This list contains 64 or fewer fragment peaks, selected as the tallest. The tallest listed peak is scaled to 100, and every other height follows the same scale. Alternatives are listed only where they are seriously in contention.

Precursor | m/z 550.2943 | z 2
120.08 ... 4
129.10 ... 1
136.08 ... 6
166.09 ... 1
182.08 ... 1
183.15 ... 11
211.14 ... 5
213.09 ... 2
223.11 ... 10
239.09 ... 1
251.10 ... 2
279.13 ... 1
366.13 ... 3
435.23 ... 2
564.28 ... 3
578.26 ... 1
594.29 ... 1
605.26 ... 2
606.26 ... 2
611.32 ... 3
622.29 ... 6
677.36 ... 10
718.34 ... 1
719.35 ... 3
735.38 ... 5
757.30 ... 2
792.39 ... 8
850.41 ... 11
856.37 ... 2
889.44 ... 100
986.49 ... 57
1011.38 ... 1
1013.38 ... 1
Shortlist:
  LPPDIERPY	99%
Molecular formula: C51H78N12O15 | Theoretical neutral mass: 1098.5710 Da | Error: +2.8 ppm | Matched intensity: 77% | Backbone bonds with an ion: 8 of 8 | Organism: Homo sapiens
Fragment ions: y7 889.44 | y8 986.49 | a2 183.15 | y5 677.36 | y6 792.39 | Y immonium 136.08 | b2 211.14 | internal PDIER 611.32 | y4 564.28 | internal PD 213.09 | y3 435.23 | y2 279.13 | y1 182.08
Likely co-fragmented peptide: SYDLANRDF/2 at m/z 550.76, with y1 166.09 | b2 251.10 | b3 366.13 | y5 622.29 | y6 735.38 | y7 850.41

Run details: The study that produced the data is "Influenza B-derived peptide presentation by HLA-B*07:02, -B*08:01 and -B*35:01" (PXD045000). Derived from Homo sapiens. Conditions of this sample: strain: C1R.B*35:01; material: B-lymphoblastoid cells; genotype: transfected with HLA-B*35:01; treatment: uninfected; extract: HLA class I peptides immunopurified with W6/32 antibody; fraction: pool 6. Which protease was used? None; the peptides were measured undigested. Instrument = Q Exactive.